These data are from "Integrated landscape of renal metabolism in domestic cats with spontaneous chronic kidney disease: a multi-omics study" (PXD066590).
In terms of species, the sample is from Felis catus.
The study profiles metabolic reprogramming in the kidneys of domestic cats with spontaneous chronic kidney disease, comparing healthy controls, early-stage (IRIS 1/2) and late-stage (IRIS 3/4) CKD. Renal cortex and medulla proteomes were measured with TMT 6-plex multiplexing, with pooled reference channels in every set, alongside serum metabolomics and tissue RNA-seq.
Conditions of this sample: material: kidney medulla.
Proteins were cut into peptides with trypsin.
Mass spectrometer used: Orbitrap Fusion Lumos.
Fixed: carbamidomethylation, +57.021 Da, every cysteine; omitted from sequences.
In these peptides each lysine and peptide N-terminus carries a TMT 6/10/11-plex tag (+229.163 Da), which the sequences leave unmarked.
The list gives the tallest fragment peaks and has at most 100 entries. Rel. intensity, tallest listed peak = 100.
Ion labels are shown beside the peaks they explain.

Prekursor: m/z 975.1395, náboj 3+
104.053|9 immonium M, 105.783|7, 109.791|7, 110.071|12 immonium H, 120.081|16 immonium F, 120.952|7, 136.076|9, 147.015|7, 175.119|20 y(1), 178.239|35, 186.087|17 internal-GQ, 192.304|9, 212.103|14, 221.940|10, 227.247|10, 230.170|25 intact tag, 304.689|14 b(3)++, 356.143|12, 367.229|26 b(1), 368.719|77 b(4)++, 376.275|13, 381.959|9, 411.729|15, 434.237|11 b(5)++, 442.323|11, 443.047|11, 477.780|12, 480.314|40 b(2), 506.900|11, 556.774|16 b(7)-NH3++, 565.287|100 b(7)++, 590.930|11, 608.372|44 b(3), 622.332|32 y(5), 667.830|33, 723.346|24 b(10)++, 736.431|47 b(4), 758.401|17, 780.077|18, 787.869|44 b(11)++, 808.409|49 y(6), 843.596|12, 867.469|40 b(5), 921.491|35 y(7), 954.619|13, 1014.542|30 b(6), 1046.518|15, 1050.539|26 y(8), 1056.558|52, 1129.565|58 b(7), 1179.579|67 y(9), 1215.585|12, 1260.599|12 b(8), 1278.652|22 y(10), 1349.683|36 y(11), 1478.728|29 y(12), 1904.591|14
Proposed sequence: HLQQMFDMGQEAVEEIWFQTAR
Certainty: 0.99
Other possibilities: none close
Modified residues: only the fixed ones | Explained intensity: 71% | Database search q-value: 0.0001 | From protein: Hydroxylysine kinase (HYKK, A0ABI7XHB0) | Location: 357-378 | Taxon: Felis catus | Order taken from the database: G9-Q10, F18-A21